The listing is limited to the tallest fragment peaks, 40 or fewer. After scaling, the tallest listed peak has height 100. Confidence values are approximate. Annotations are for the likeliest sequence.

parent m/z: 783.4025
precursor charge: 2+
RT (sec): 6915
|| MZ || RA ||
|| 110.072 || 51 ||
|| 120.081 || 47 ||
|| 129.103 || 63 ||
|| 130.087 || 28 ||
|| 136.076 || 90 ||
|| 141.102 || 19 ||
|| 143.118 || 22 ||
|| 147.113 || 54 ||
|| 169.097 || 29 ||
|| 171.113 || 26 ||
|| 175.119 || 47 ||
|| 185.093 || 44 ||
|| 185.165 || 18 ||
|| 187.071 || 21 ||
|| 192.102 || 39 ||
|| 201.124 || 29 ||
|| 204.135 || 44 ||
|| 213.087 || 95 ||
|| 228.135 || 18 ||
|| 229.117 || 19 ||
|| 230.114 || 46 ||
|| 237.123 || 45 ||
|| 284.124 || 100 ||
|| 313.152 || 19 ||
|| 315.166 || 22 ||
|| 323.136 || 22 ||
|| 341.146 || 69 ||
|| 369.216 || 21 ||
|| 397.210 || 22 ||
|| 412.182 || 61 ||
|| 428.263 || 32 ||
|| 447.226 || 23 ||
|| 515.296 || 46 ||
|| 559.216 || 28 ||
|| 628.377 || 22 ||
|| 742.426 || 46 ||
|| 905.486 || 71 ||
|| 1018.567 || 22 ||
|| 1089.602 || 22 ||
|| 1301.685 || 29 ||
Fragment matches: 175.12 [y1 +R], 428.26 [y4 +PGV], 515.30 [y5 +S], 628.38 [y6 +L], 742.43 [y7 +N], 905.49 [y8 +Y], 1018.57 [y9 +L], 1089.60 [y10 +A], 1301.69 [y12 +PD], 237.12 [a2], 284.12 [internal PDA], 315.17 [internal NLS], 397.21 [internal PDAL], 136.08 [imm Y]
Suggested sequence: YTPDALYNLSPGVR - very strong, 99%
PTMs: none
Calculated mass: 1564.7886 Da
Mass error: +1.2 ppm
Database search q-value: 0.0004
Residues the ladder does not order: Y1-T2, P3-D4, P11-V13

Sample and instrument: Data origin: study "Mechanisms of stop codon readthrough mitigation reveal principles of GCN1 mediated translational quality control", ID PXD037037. The study's record names Caenorhabditis elegans and Homo sapiens. Digested with trypsin. Instrument used: Q Exactive HF. Fragmentation used: HCD.